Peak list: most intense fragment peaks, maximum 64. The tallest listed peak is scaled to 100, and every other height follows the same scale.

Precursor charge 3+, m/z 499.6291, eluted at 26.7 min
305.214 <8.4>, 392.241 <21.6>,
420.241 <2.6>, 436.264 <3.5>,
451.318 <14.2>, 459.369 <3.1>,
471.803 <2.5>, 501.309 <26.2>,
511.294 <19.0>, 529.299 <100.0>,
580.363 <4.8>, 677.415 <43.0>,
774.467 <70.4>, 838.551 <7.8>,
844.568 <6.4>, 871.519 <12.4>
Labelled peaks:
- 305.21: tag ion
- 392.24: b1
- 436.26: y5++
- 451.32: y1
- 501.31: a2
- 511.29: b2-H2O
- 529.30: b2
- 580.36: y2
- 677.42: y3
- 774.47: y4
- 871.52: y5
Leading candidate: [TMTpro]-SHPPPPEK[TMTpro] (very strong, 99%)
Modified residues: a TMTpro tag on the N-terminus and a TMTpro tag on K8 | Elemental formula: C56[13C]14H111N13[15N]4O18 | Monoisotopic mass: 1495.8644 Da | Precursor error: +0.7 ppm | Matched intensity: 93% | Protein: Negative regulator of P-body association (NBDY, A0A0U1RRE5) | Taxon: Homo sapiens | Observed mass: 1495.865 Da

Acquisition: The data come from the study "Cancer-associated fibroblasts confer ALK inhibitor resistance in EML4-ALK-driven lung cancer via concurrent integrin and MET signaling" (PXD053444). The sample derives from Homo sapiens. Experimental condition: run type: fraction series; extract: whole proteome (no phospho-enrichment); tmt channels: vehicle (DMSO) or ALK inhibitor (AL1), monoculture or coculture with fibroblasts, 4 replicates each; fraction: 11. Protein digestion was performed with trypsin. Which instrument? Q Exactive.